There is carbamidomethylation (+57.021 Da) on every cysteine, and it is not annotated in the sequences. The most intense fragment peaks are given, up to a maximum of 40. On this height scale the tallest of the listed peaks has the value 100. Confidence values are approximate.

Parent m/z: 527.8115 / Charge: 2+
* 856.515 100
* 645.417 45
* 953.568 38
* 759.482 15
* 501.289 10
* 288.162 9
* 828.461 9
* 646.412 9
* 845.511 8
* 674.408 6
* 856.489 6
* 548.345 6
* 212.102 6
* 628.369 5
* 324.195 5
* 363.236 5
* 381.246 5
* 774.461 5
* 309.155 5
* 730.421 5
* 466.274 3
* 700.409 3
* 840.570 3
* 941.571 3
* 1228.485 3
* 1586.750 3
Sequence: TPPNPILFR, leaning, 80%
Precursor neutral mass: 1053.608 Da
Fragment matches:
548.345 y4
645.417 y5
856.515 y7
953.568 y8
628.369 y5-17
212.102 internal PN
309.155 internal PPN

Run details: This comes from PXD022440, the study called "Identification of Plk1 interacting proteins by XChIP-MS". Organism: Xenopus laevis. The sample: material: chromatin immunoprecipitate from sperm nuclei replicated in egg extract; extract: formaldehyde cross-linked chromatin immunoprecipitation, in-gel tryptic digest. The digestion used trypsin. Data were collected on TripleTOF 4600.